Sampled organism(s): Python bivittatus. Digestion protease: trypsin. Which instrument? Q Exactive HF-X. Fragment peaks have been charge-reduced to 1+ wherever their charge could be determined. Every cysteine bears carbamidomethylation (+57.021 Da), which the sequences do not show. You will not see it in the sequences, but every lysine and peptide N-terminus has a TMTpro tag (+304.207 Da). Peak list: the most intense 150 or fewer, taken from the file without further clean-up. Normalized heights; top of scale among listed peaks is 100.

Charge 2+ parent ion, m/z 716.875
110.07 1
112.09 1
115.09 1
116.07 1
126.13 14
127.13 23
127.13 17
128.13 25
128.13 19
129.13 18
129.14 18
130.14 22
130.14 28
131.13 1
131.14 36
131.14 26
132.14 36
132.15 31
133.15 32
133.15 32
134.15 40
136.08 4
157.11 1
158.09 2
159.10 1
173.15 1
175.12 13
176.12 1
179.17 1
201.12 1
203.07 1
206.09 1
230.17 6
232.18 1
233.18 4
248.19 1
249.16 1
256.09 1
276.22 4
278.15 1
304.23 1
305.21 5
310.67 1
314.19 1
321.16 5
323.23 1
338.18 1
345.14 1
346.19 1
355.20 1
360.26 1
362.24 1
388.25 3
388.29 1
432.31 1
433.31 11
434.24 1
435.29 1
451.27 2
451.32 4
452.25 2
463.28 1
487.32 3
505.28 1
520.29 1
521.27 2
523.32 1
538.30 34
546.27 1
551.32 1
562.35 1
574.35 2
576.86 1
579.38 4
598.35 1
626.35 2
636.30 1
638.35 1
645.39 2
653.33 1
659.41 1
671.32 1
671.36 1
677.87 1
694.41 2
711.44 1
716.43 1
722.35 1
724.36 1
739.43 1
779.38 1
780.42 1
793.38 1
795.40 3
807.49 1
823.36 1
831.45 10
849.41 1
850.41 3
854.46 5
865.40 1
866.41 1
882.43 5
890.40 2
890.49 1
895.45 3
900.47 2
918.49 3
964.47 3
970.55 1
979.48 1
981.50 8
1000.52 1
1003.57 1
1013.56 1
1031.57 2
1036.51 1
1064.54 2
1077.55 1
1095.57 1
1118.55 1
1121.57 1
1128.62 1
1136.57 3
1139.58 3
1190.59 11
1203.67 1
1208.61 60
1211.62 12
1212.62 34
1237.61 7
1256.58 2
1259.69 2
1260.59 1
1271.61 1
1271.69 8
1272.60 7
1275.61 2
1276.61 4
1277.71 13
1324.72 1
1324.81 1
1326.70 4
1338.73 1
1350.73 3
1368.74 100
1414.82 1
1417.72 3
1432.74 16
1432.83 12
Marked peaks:
  175.12 y1 +R
  338.18 y2 +Y
  451.27 y3 +L
  538.30 y4 +S
  653.33 y5 +D
  724.36 y6 +A
  795.40 y7 +A
  882.43 y8 +S
  981.50 y9 +V
  452.25 b1 +M[Oxidation]
  551.32 b2 +V
  638.35 b3 +S
  780.42 b5 +AA
  895.45 b6 +D
  1095.57 b8 +SL
  157.11 y1-H2O
  158.09 y1-NH3
  321.16 y2-NH3
  434.24 y3-NH3
  520.29 y4-H2O
  521.27 y4-NH3
  636.30 y5-NH3
  865.40 y8-NH3
  487.32 b2-CH4SO
  574.35 b3-CH4SO
  645.39 b4-CH4SO
  716.43 b5-CH4SO
  831.45 b6-CH4SO
  918.49 b7-CH4SO
  964.47 b7-H2O
  1031.57 b8-CH4SO
  1077.55 b8-H2O
  523.32 a2
  1432.74 precursor
  112.09 Imm-R-NH3
  136.08 Imm-Y
  305.21 cleaved tag
  126.13 tag reporter
  127.13 tag reporter
  127.13 tag reporter
  128.13 tag reporter
  128.13 tag reporter
  129.13 tag reporter
  129.14 tag reporter
  130.14 tag reporter
  130.14 tag reporter
  131.13 tag reporter
  131.14 tag reporter
  131.14 tag reporter
  132.14 tag reporter
  132.15 tag reporter
  133.15 tag reporter
  133.15 tag reporter
  134.15 tag reporter
  176.12 y1 iso1
Peptide: M[Oxidation]VSAADSLYR, probability 0.99
Molecular formula: C55[13C]7H102N14[15N]2O20S; Backbone bonds with an ion: 9 of 9; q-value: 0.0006; Protein's organism: Python bivittatus; Measured neutral mass: 1431.735 Da; Order taken from the database: none